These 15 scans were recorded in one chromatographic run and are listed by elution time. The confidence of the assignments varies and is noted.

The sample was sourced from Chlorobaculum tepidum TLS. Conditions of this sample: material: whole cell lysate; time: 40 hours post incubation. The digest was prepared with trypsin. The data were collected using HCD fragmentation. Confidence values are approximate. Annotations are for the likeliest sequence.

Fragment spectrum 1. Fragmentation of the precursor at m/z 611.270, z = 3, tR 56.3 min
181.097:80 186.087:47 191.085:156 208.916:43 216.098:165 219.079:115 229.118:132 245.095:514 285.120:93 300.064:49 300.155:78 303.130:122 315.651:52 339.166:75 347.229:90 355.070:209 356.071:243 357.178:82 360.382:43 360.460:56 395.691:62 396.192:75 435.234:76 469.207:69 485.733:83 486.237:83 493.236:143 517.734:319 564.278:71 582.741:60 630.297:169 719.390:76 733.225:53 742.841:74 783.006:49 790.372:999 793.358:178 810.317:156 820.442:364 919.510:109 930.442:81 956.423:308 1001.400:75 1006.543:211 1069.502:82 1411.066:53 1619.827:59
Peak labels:
a2 191.085
b2 219.079
y6++ 315.651
y5 493.236
y6 630.297
y13++ 742.841
y7 793.358
y8 956.423
y9 1069.502
Proposed sequence: M[Oxidation]AEGQTEIYYHSGSSR, 90%
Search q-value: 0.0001; Measured neutral mass: 1830.788 Da

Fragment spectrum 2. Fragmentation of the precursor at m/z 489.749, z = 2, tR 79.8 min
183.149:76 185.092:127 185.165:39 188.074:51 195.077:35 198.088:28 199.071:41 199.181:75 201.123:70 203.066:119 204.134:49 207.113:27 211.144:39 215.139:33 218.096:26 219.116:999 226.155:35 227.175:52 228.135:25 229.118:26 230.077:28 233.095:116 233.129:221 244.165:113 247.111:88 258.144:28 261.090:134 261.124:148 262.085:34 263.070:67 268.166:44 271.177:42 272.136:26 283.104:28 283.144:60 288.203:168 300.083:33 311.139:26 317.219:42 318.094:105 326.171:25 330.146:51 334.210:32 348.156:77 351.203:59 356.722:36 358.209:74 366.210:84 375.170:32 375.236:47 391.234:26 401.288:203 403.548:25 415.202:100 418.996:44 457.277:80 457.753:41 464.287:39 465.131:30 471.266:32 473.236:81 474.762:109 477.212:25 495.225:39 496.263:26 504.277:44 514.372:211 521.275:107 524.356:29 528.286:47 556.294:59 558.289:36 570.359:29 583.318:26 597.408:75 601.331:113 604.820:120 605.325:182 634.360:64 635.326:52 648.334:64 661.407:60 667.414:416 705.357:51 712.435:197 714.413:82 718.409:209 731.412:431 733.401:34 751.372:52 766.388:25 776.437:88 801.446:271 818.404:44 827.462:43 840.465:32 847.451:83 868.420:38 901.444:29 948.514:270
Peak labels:
b2 203.066
y2-NH3 271.177
y2 288.203
b3-H2O 300.083
b3 318.094
y3 401.288
precursor-CH4SO++ 457.753
b4 465.131
y4 514.372
y5-CH4SO 597.408
y5 661.407
y6-CH4SO 712.435
y6 776.437
y7-CH4SO 827.462
Proposed sequence: SDDM[Oxidation]LIIR, 90%
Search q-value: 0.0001; Measured neutral mass: 977.483 Da
Likely interfering peptide: TASPYFSIKDNPK, charge 3, m/z 489.92; its peaks: y2 244.165, y3 358.209, y4 473.236, y5 601.331, y6 714.413, y7 801.446, y8 948.514

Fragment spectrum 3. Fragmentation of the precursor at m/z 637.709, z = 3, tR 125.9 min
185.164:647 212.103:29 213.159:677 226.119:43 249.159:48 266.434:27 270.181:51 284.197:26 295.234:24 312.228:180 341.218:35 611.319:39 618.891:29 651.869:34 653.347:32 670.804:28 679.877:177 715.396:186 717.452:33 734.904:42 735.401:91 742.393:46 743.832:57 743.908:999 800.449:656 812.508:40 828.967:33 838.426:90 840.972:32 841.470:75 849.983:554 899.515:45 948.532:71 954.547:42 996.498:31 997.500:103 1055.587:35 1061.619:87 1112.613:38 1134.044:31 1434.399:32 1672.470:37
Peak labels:
a2 185.164
b2 213.159
internal-VLG 270.181
b3 312.228
internal-VLGA 341.218
y13++ 679.877
y14++ 715.396
y15-H2O++ 734.904
y15-NH3++ 735.401
y6-NH3 742.393
y15++ 743.908
y16++ 800.449
y17-H2O++ 840.972
y7-NH3 841.470
y17++ 849.983
y18++ 899.515
y8-NH3 954.547
y9-NH3 1055.587
y10-NH3 1112.613
Proposed sequence: IVVLGAGTAGTIVSNNLRR, 90%
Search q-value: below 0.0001; Measured neutral mass: 1910.105 Da

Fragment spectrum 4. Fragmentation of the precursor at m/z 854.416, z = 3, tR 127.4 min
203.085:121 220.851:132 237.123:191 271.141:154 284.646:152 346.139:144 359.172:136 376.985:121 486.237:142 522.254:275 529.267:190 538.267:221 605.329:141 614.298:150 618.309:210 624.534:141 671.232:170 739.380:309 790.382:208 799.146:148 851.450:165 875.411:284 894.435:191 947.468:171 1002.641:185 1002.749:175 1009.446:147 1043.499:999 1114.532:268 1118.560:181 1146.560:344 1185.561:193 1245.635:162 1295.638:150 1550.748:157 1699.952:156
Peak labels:
internal-MA 203.085
internal-GAVM 359.172
internal-PAVM[Oxidation]A 486.237
y11++ 522.254
y5-H2O 529.267
y6 618.309
y9 875.411
b10 947.468
y11 1043.499
y12 1114.532
a13 1118.560
b13 1146.560
b14 1245.635
Proposed sequence: FGVSAAPAVM[Oxidation]AGAVMAAPAGEAAAAEEK, 90%
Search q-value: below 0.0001; Measured neutral mass: 2560.226 Da

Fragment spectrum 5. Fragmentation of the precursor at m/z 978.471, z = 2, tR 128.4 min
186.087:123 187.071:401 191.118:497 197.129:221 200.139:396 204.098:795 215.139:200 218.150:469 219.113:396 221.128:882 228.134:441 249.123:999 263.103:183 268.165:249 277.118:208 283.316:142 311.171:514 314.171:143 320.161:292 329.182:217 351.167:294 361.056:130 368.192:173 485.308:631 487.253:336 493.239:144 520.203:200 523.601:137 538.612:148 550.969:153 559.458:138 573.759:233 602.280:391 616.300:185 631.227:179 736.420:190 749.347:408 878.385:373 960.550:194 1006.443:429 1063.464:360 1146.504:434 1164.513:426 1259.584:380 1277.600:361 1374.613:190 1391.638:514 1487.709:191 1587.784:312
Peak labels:
y2-H2O 186.087
y2-NH3 187.071
internal-FA-CO 191.118
internal-TL-H2O 197.129
internal-LN-CO 200.139
y2 204.098
internal-TL 215.139
internal-FA 219.113
internal-TF-CO 221.128
internal-LN 228.134
internal-TF 249.123
internal-DF 263.103
internal-FE 277.118
internal-TLN-H2O 311.171
internal-TFA 320.161
internal-TLN 329.182
y3 351.167
b5 487.253
internal-DFEQ 520.203
b11-H2O++ 573.759
b6 602.280
b7 749.347
b8 878.385
b9 1006.443
b10 1063.464
b11-H2O 1146.504
b11 1164.513
b12-H2O 1259.584
b12 1277.600
b13-NH3 1374.613
b13 1391.638
b14-NH3 1487.709
b15-H2O 1587.784
Proposed sequence: KTEGADFEQGTLNITFAN, 99%
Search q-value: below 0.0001; Measured neutral mass: 1954.927 Da

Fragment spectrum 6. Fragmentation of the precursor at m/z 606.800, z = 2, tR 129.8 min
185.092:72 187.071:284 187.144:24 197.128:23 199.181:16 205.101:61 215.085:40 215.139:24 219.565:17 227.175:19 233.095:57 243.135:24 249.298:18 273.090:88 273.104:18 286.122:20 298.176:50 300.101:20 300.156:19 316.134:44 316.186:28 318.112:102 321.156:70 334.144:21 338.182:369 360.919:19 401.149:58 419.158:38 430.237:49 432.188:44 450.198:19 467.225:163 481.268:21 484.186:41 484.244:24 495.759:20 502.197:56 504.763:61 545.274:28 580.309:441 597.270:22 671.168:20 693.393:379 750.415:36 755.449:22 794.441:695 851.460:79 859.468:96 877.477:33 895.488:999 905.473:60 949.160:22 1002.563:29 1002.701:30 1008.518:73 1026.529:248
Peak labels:
b2 187.071
internal-TL-CO 187.144
internal-TL-H2O 197.128
internal-LL-CO 199.181
internal-MT-CO 205.101
internal-MT-H2O 215.085
internal-TL 215.139
internal-LL 227.175
internal-MT 233.095
internal-LE 243.135
internal-TTL-H2O 298.176
b3-H2O 300.101
internal-MTT-H2O 316.134
internal-TTL 316.186
b3 318.112
y2-NH3 321.156
internal-MTT 334.144
y2 338.182
b4-H2O 401.149
b4 419.158
y3-NH3 450.198
y3 467.225
b5-H2O 502.197
y8-H2O++ 504.763
y4 580.309
y5 693.393
y6 794.441
y7-H2O 877.477
y7 895.488
y8-H2O 1008.518
y8 1026.529
Proposed sequence: DAMTTLLEYR, 99%
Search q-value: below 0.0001; Measured neutral mass: 1211.585 Da

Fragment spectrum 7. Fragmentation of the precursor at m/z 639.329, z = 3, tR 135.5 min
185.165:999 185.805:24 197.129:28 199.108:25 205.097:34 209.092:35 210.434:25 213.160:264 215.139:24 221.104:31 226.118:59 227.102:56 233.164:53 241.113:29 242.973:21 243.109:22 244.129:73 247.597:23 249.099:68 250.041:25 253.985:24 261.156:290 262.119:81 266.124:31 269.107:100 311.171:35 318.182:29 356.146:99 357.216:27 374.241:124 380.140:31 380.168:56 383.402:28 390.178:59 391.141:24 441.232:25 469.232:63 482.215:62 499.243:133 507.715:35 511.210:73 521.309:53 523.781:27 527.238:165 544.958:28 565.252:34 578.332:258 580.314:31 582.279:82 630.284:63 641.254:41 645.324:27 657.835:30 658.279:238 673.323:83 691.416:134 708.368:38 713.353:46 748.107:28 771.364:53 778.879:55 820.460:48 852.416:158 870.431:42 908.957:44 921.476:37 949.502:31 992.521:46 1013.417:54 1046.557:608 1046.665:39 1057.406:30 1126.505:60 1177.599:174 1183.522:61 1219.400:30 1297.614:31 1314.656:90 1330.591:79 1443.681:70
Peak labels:
a2 185.165
internal-PE-CO 199.108
internal-GF 205.097
internal-PE-H2O 209.092
b2 213.160
internal-PE 227.102
internal-HM-CO 241.113
internal-NQ 243.109
y2-NH3 244.129
y2 261.156
internal-FN 262.119
internal-QH 266.124
internal-HM 269.107
internal-IGF 318.182
internal-PEE 356.146
y3-NH3 357.216
y3 374.241
internal-NQH 380.168
internal-FNQ 390.178
internal-PEEI 469.232
internal-NQHM 511.210
y4 521.309
y9++ 523.781
internal-FNQH 527.238
y5 578.332
y11++ 657.835
internal-PEEIGF 673.323
y6 691.416
y12-NH3++ 713.353
y13++ 778.879
y7 820.460
y14++ 852.416
b7 870.431
y15++ 908.957
y8 949.502
y9 1046.557
y10 1177.599
y11 1314.656
Proposed sequence: VIFNQHMPEEIGFINK, 99%
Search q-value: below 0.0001; Measured neutral mass: 1914.965 Da

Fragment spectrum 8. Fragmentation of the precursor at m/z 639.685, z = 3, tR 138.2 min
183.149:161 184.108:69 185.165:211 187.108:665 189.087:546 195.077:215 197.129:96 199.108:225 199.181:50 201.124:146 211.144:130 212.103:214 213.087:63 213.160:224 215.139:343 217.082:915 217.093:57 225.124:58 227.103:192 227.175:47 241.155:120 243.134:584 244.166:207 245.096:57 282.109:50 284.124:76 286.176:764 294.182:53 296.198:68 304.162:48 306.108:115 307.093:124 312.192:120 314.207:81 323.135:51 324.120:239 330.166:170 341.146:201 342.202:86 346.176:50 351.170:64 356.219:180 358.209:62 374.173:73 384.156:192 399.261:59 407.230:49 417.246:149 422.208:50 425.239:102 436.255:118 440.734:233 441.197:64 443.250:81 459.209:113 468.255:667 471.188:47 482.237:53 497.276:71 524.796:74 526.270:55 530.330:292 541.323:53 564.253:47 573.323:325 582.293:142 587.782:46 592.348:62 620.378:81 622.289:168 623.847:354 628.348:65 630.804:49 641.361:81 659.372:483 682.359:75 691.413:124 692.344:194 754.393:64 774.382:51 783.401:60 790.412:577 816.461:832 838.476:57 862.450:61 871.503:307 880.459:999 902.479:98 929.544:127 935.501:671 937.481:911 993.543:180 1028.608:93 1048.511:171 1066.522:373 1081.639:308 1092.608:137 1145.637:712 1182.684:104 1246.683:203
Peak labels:
a2 189.087
b2 217.082
y2 244.166
internal-TPL-H2O 294.182
internal-LVT-H2O 296.198
internal-TPL 312.192
internal-LVT 314.207
b3 330.166
internal-ELV 342.202
internal-IEL 356.219
y8-CH4SO++ 436.255
b4-H2O 441.197
internal-ELVT 443.250
b4 459.209
y8++ 468.255
y9++ 524.796
internal-PLPM[Oxidation]A 526.270
y10-CH4SO++ 541.323
internal-PM[Oxidation]AFT 564.253
y10++ 573.323
y5 620.378
y11++ 623.847
y6 691.413
internal-PM[Oxidation]AFTK 692.344
b7-H2O 754.393
y8-CH4SO 871.503
y8 935.501
y10-CH4SO 1081.639
y10 1145.637
y11-CH4SO 1182.684
y11 1246.683
Proposed sequence: SEIELVTPLPM[Oxidation]AFTKPK, 99%
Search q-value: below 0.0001; Measured neutral mass: 1916.033 Da
Likely interfering peptide: SVVLPTFLAGM[Oxidation]K, charge 2, m/z 639.86; its peaks: b2 187.108, b3 286.176, y3 351.170, b4 399.261, y4 422.208, y6 682.359, y7 783.401, y8 880.459, y9 993.543, y10 1092.608

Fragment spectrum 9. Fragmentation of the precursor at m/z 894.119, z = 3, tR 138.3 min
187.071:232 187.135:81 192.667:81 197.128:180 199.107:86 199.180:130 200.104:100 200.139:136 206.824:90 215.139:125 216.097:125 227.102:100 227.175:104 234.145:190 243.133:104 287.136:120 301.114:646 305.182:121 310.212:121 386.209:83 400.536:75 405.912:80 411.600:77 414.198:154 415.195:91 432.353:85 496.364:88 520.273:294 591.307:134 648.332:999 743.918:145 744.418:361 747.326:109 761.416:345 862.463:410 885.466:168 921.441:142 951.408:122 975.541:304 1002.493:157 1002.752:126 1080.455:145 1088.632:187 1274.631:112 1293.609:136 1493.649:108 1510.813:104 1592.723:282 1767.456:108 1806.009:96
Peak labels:
b2 187.071
internal-LT-H2O 197.128
internal-LL-CO 199.180
internal-QA 200.104
internal-LT 215.139
internal-SQ 216.097
internal-LL 227.175
y2 234.145
internal-LE 243.133
internal-ASQ 287.136
b3 301.114
y3 305.182
b4 414.198
y5 520.273
y6 591.307
y7 648.332
b13++ 747.326
y8 761.416
y9 862.463
y10 975.541
y11 1088.632
b13 1493.649
y15 1510.813
b14 1592.723
Proposed sequence: DANLEELQQEHDAVLLTIGASQASK, 99%
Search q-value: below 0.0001; Measured neutral mass: 2679.335 Da

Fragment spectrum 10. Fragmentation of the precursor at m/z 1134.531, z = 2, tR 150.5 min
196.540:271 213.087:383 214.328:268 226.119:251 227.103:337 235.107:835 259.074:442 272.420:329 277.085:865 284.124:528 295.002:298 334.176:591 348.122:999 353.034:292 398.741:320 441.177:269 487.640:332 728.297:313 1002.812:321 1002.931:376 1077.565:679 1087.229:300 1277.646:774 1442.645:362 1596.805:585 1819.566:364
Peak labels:
b2 235.107
b3 334.176
y6 728.297
y13-CH4SO 1442.645
Proposed sequence: YAVLSDILGNEDHLGDM[Oxidation]DFK, 60%
Measured neutral mass: 2267.047 Da

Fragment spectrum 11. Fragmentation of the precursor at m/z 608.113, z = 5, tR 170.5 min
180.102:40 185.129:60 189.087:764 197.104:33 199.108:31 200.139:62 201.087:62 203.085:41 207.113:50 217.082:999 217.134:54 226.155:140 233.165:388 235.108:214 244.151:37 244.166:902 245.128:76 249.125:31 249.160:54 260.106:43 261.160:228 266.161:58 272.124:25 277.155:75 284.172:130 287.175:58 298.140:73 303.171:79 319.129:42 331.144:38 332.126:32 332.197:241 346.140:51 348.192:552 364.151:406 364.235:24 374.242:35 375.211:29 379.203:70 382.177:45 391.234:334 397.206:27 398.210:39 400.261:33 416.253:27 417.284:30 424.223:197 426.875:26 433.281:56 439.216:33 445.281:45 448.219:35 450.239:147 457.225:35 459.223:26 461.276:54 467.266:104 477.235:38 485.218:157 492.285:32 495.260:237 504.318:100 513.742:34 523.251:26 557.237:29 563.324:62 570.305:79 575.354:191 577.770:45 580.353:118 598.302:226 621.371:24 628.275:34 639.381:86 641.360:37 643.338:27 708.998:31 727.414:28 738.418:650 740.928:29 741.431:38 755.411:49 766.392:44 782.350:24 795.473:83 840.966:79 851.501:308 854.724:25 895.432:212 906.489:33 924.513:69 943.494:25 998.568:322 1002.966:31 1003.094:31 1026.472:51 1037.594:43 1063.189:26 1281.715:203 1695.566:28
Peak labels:
y2-H2O 266.161
y2 284.172
b8-H2O++ 439.216
b8++ 448.219
a4 457.225
b4 485.218
b9++ 513.742
a5 570.305
b10++ 577.770
b5 598.302
y5-H2O 621.371
y5 639.381
y11++ 641.360
y13++ 740.928
y13++ isotope 741.431
b7 766.392
y7 795.473
y15++ 840.966
b8 895.432
y16++ 906.489
y8 924.513
b9 1026.472
y9 1037.594
y11 1281.715
Proposed sequence: LM[Oxidation]SHIPAEMQAMAEAKPFIEGVELIHK, 90%
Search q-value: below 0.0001; Measured neutral mass: 3035.529 Da

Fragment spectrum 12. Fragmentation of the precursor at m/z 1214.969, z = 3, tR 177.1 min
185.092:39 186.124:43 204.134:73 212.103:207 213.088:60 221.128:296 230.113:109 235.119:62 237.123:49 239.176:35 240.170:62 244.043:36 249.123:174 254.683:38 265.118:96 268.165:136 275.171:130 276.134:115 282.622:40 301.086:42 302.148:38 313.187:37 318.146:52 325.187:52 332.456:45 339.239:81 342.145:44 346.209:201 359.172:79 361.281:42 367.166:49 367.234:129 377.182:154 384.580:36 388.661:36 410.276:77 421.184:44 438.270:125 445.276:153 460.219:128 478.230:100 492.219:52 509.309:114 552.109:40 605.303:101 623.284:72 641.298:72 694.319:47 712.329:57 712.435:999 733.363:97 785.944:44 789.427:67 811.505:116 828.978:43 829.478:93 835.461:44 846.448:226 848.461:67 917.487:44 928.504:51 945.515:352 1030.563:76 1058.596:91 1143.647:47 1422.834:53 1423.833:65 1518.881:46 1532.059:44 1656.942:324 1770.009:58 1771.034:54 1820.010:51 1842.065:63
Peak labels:
y2-H2O 186.124
y2 204.134
internal-QT-H2O 212.103
a2 221.128
internal-QT 230.113
internal-PH 235.119
internal-TY-CO 237.123
b2 249.123
internal-TY 265.118
internal-PGI 268.165
y3 275.171
internal-FQ 276.134
internal-ALQ 313.187
y4 346.209
b3-H2O 359.172
internal-LVPG 367.234
b3 377.182
internal-PHGE 421.184
internal-QLVP 438.270
y5 445.276
b4-H2O 460.219
b4 478.230
internal-PHGEA 492.219
internal-PGIVAA 509.309
internal-PHGEAL 605.303
b5-H2O 623.284
b5 641.298
b6-H2O 694.319
b6 712.329
y8 712.435
y9 811.505
y17++ 828.978
y15 1422.834
y15 isotope 1423.833
y17 1656.942
Proposed sequence: TFQTYAGQTNSDVYLLALPHGEALQLVPGIVAAGK, 90%
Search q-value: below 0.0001; Measured neutral mass: 3641.885 Da

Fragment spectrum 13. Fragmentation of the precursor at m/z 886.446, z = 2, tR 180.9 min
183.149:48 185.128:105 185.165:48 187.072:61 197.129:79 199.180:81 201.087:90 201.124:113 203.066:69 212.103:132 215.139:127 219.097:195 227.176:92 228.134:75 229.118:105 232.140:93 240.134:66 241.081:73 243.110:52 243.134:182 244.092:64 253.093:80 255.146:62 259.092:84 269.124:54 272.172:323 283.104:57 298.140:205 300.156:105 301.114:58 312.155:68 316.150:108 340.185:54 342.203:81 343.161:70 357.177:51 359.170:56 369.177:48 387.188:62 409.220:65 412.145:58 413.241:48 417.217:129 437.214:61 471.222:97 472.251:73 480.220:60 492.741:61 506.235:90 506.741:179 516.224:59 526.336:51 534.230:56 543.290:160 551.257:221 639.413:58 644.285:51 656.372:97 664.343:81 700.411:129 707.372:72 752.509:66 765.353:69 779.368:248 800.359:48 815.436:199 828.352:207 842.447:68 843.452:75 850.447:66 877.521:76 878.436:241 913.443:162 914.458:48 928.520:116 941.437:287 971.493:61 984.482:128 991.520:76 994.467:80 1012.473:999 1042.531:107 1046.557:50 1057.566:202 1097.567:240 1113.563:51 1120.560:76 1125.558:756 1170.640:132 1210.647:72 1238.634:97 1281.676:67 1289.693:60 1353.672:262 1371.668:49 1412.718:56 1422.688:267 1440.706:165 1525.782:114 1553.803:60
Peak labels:
y2-H2O 201.087
y2 219.097
b2-NH3 269.124
internal-LDS-H2O 298.140
internal-LDS 316.150
internal-LLD 342.203
internal-DSLA 387.188
internal-ALLD 413.241
b7++ 471.222
b8++ 506.741
a6 800.359
b6 828.352
a7 913.443
b7 941.437
a8 984.482
b8-H2O 994.467
b8 1012.473
a9 1097.567
b9 1125.558
a10 1210.647
b10 1238.634
b11 1353.672
b12-H2O 1422.688
b12 1440.706
Proposed sequence: ERYESYLALLDSLAE, 90%
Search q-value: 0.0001; Measured neutral mass: 1770.877 Da

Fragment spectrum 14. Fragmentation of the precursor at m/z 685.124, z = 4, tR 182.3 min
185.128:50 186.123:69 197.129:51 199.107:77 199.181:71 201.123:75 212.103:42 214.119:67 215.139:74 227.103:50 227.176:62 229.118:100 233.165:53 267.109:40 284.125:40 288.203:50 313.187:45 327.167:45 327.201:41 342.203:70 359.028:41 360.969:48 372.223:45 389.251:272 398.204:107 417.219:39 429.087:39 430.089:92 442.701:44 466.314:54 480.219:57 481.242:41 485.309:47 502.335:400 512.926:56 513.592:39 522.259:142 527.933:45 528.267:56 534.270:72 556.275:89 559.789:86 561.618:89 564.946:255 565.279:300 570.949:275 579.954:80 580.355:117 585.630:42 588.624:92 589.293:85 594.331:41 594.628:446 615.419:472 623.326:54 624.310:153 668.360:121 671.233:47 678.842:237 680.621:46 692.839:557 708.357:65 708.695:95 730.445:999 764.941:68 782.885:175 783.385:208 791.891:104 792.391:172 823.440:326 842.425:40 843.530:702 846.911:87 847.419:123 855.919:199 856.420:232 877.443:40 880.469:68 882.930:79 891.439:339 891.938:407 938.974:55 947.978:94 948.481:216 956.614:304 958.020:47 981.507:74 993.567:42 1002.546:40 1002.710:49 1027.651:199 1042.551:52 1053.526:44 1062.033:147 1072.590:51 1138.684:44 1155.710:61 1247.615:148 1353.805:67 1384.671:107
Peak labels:
internal-AL 185.128
y3-H2O++ 186.123
internal-PV 197.129
internal-PT 199.107
internal-LL-CO 199.181
internal-LD-CO 201.123
internal-LT 215.139
internal-LL 227.176
internal-LD 229.118
internal-HE 267.109
y2 288.203
internal-QAL 313.187
internal-PTQ 327.167
internal-VIN 327.201
internal-LLD 342.203
y3-NH3 372.223
y3 389.251
internal-PTQA 398.204
b4 466.314
y4-NH3 485.309
y4 502.335
b15+++ 528.267
b11++ 559.789
b16+++ 570.949
b5 580.355
b17+++ 594.628
y5 615.419
b12++ 624.310
precursor-H2O++++ 680.621
b13++ 692.839
b20+++ 708.357
b20+++ isotope 708.695
y6 730.445
b15-H2O++ 782.885
b15-H2O++ isotope 783.385
b15++ 791.891
b15++ isotope 792.391
b8 823.440
y7 843.530
b16-H2O++ 846.911
b16-H2O++ isotope 847.419
b16++ 855.919
b16++ isotope 856.420
b9 880.469
b17-NH3++ 882.930
b17++ 891.439
b17++ isotope 891.938
b18-H2O++ 938.974
b18++ 947.978
y8 956.614
y17++ 958.020
b10 981.507
y9 1027.651
b20-NH3++ 1053.526
b20++ 1062.033
y10-NH3 1138.684
y10 1155.710
b12 1247.615
y12 1353.805
b13 1384.671
Proposed sequence: RPVINAGDGTHEHPTQALLDLLTLR, 99%
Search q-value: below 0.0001; Measured neutral mass: 2736.467 Da

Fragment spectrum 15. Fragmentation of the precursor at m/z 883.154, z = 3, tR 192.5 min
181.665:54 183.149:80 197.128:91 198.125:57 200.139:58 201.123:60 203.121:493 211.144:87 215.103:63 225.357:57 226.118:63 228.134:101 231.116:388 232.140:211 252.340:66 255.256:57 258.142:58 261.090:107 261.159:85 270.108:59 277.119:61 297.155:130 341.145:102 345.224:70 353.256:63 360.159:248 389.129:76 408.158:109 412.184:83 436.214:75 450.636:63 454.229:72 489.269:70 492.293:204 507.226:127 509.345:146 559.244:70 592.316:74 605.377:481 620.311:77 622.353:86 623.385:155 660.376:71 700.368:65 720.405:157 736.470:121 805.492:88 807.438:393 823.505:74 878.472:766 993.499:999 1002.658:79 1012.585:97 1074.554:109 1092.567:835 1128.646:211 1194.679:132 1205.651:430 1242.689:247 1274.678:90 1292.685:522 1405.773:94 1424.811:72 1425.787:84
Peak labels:
internal-PL-CO 183.149
internal-LN-CO 200.139
internal-IS 201.123
a2 203.121
internal-PL 211.144
internal-VD 215.103
internal-LN 228.134
b2 231.116
y2 232.140
internal-ME 261.090
internal-FL 261.159
internal-EF 277.119
y3 345.224
b3 360.159
internal-DASD 389.129
internal-MEF 408.158
internal-DLFL 489.269
y4 492.293
b4 507.226
a5 592.316
y5 605.377
b5 620.311
y6 720.405
y7 807.438
y8 878.472
y9 993.499
y10-H2O 1074.554
y10 1092.567
b10 1128.646
y11 1205.651
b11 1242.689
y12 1292.685
y13 1405.773
b13-NH3 1425.787
Proposed sequence: VMEFLKPLGLNISLVDASDLFLGR, 99%
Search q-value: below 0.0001; Measured neutral mass: 2646.440 Da